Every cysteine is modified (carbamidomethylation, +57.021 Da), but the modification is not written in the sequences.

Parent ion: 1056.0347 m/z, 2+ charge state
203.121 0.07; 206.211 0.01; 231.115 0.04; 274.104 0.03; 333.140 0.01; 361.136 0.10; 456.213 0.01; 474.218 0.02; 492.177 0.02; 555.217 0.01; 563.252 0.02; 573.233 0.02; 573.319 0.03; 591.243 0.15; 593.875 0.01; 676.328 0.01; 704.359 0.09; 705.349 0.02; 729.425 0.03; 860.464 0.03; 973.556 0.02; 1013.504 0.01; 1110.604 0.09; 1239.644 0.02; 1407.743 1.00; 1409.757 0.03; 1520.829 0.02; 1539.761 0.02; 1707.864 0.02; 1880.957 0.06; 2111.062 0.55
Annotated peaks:
573.319 y5
729.425 y6
860.464 y7
973.556 y8
1110.604 y9
1239.644 y10
1407.743 y12
1520.829 y13
1880.957 y17
231.115 b2
591.243 b6
573.233 b6-H2O
203.121 a2
563.252 a6
2111.062 prec
274.104 int(SGE)
361.136 int(SSGE)
Peptide call: MVSSGEIPAEHLMRPEISK (confident)
PTMs: none | Formula: C90H151N25O29S2 | Calculated mass: 2110.0551 Da | Share of listed intensity explained: 88% | Bonds covered: 9 of 18 | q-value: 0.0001 | From protein: Sulfate adenylyltransferase (sat, A0A060HJQ1) | Position in protein: 344-362 | Species: Nitrososphaera viennensis | Precursor neutral mass: 2110.055 Da

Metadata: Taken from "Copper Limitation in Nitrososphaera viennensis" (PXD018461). The origin of the sample is Nitrososphaera viennensis EN76. Conditions of this sample: strain: EN76; material: cells; treatment: copper limitation (TETA chelator); time: 13 days; extract: TRIzol protein extract. Protease: trypsin. Recorded on Q Exactive Plus. Fragment peaks have been charge-reduced to 1+ wherever their charge could be determined.